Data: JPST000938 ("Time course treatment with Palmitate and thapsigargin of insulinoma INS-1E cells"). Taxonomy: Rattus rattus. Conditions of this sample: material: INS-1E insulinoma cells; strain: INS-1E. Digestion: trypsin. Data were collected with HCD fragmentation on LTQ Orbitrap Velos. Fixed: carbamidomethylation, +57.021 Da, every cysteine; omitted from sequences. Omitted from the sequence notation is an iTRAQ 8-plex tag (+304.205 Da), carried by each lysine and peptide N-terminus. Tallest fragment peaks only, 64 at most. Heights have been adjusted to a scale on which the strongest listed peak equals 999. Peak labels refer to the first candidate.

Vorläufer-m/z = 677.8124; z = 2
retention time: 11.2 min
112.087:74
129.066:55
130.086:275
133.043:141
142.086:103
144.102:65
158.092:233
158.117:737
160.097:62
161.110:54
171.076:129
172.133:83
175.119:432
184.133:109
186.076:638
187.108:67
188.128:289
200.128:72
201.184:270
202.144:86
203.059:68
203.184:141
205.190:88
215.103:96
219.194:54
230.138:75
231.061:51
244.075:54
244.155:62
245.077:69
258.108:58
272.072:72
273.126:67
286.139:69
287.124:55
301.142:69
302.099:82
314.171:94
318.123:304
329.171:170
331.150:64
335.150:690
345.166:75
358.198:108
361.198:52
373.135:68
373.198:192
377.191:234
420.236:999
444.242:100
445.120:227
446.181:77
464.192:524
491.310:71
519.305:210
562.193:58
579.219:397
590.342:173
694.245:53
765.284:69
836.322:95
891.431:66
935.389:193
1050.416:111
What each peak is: 175.119 y_1 +R, 335.150 y_2 +C, 464.192 y_3 +E, 579.219 y_4 +D, 694.245 y_5 +D, 765.284 y_6 +A, 836.322 y_7 +A, 935.389 y_8 +V, 420.236 b_1 +D, 519.305 b_2 +V, 590.342 b_3 +A, 891.431 b_6 +ADD, 158.092 y_1-NH3, 318.123 y_2-NH3, 446.181 y_3-H2O, 562.193 y_4-NH3, 491.310 a_2, 231.061 internal DD, 245.077 internal DE, 258.108 internal AAD, 302.099 internal ADD, 373.135 internal AADD, 112.087 imm. R-NH3, 133.043 imm. C(cam)
Suggested sequence: DVAADDECR
Est. probability: 99%
Modified residues: only the fixed ones
Chemical formula: C46[13C]7H87N16[15N]O22S
Calculated monoisotopic mass: 1353.6137 Da
Share of listed intensity explained: 49%
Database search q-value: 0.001